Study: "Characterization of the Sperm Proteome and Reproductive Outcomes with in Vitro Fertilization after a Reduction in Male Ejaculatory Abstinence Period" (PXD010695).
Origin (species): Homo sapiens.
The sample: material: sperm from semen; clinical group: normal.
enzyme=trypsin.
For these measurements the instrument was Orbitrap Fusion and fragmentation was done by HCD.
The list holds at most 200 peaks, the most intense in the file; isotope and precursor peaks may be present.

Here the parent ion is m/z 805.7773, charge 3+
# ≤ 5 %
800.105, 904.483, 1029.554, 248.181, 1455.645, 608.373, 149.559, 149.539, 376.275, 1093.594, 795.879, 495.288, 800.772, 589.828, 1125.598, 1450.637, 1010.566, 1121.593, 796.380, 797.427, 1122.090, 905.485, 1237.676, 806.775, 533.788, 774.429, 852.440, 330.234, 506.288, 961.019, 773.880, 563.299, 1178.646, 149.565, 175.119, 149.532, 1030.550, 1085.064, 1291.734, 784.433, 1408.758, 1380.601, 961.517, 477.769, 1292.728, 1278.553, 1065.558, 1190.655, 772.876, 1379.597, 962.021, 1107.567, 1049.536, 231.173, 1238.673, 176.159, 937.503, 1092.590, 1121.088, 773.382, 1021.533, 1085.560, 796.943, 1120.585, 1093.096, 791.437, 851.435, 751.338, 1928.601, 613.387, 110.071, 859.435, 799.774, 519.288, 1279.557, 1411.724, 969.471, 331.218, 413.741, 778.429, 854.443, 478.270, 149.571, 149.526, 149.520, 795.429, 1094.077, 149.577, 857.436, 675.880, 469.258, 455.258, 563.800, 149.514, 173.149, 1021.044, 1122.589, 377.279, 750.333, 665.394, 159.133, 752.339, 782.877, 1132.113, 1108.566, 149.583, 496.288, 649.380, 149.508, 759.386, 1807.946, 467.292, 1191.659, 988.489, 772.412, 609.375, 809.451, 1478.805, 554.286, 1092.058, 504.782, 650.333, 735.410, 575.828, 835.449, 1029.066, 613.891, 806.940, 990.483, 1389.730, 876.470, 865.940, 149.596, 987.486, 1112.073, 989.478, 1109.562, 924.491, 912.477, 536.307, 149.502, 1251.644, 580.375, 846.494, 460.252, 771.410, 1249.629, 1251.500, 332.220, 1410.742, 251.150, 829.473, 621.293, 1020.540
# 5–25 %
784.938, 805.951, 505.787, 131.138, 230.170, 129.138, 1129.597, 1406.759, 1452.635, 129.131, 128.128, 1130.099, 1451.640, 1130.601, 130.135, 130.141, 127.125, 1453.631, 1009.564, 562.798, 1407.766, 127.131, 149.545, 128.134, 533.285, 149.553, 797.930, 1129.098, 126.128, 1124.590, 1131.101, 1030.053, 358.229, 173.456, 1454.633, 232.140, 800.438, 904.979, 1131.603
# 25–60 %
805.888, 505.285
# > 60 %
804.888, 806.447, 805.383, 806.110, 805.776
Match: [TMT6plex]-QHLGGSQQLLN[Deamidated]YK[TMT6plex]QEGR
Confidence in the match: 0.99
Mods: a TMT 6/10/11-plex tag on the N-terminus, deamidation on N11 and a TMT 6/10/11-plex tag on K13
Calculated mass: 2414.3072 Da
Intensity explained: 53%
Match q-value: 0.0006
Source protein: Semenogelin-2 (SEMG2, Q02383)
Position in protein: 98-114
Taxon: Homo sapiens
Measured neutral mass: 2414.310 Da
Residues the ladder does not order: G5-S6, K13-E15
Fragment assignments:
  110.071 H immonium
  126.128 reporter
  127.125 reporter
  127.131 reporter
  128.128 reporter
  128.134 reporter
  129.131 reporter
  129.138 reporter
  130.135 reporter
  130.141 reporter
  131.138 reporter
  175.119 y1
  230.170 cleaved tag
  231.173 cleaved tag isotope
  232.140 y2
  251.150 internal-HL
  330.234 a1
  358.229 b1
  460.252 b7-H2O++
  467.292 a2
  469.258 b7++
  495.288 b2
  496.288 b2 isotope
  505.285 y6++
  505.787 y6++ isotope
  506.288 y6++ 2nd isotope
  533.285 b8++
  533.788 b8++ isotope
  554.286 y7-NH3++
  562.798 y7++
  563.299 y7++ isotope
  563.800 y7++ 2nd isotope
  580.375 a3
  589.828 b9++
  608.373 b3
  609.375 b3 isotope
  665.394 b4
  675.880 y9++
  778.429 internal-YK[TMT6plex]QE
  791.437 b6-H2O
  795.429 y11-NH3++
  799.774 p-H2O+++
  800.105 p-NH3+++
  800.438 p-NH3+++ isotope
  800.772 p-NH3+++ 2nd isotope
  805.776 p+++
  806.110 p+++ isotope
  806.447 p+++ 2nd isotope
  806.775 p+++ 3rd isotope
  809.451 b6
  829.473 y5-NH3
  846.494 y5
  904.483 y14++
  904.979 y14++ isotope
  905.485 y14++ 2nd isotope
  937.503 b7
  961.019 y15++
  961.517 y15++ isotope
  962.021 y15++ 2nd isotope
  1009.564 y6
  1010.566 y6 isotope
  1020.540 y16-H2O++
  1021.044 y16-NH3++
  1029.554 y16++
  1030.053 y16++ isotope
  1030.550 y16++ 2nd isotope
  1065.558 b8
  1092.590 b15++
  1093.096 b15++ isotope
  1093.594 b15++ 2nd isotope
  1107.567 y7-NH3
  1108.566 y7-NH3 isotope
  1109.562 y7-NH3 2nd isotope
  1124.590 y7
  1125.598 y7 isotope
  1178.646 b9
  1237.676 y8
  1238.673 y8 isotope
  1291.734 b10
  1292.728 b10 isotope
  1389.730 b11-NH3
  1406.759 b11
  1407.766 b11 isotope
  1408.758 b11 2nd isotope
  1478.805 y10
  1807.946 y14